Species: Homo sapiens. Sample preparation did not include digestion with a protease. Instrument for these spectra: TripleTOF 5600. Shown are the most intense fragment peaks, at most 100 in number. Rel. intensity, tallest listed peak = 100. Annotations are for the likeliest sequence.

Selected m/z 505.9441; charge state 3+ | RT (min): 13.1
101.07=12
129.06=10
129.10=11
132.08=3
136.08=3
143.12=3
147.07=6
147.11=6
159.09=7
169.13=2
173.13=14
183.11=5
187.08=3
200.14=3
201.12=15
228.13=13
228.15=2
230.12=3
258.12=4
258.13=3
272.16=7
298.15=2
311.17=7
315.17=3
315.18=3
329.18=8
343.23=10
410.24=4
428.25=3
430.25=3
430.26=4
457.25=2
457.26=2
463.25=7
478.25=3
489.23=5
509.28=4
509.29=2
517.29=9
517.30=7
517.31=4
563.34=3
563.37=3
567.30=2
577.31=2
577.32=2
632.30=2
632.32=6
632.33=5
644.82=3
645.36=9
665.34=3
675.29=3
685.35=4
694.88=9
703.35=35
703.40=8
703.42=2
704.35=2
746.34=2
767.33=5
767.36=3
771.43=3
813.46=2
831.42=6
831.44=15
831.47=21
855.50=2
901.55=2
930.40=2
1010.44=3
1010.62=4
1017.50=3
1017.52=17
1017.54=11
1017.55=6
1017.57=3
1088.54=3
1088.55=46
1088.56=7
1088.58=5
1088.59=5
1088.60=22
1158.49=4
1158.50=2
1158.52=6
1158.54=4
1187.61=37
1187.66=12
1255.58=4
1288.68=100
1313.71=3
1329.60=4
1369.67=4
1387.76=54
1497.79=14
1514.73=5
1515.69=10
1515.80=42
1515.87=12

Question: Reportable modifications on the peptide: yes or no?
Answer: No, none.

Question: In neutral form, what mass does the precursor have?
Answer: The calculation (m/z − 1.00728) × 3 returns 1514.810 Da.

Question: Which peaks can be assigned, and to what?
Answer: [(147.11, "y1 +K"), (343.23, "y3 +PV"), (430.26, "y4 +S"), (517.30, "y5 +S"), (632.32, "y6 +D"), (703.35, "y7 +A"), (831.47, "y8 +K"), (1017.54, "y9 +W"), (509.28, "y9(2+)"), (1088.58, "y10 +A"), (1187.66, "y11 +V"), (1288.68, "y12 +T"), (1387.76, "y13 +V"), (463.25, "y13(3+)"), (129.06, "b2 +GA"), (228.13, "b3 +V"), (329.18, "b4 +T"), (428.25, "b5 +V"), (813.46, "b8 +AWK"), (685.35, "b14(2+)"), (129.10, "y1-H2O"), (311.17, "b4-H2O"), (410.24, "b5-H2O"), (101.07, "a2"), (200.14, "a3"), (1515.80, "prec"), (315.18, "int. WK"), (457.26, "int. AWKA"), (159.09, "imm(W)")]

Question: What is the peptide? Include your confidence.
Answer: GAVTVAWKADSSPVK
Assignment confidence: very high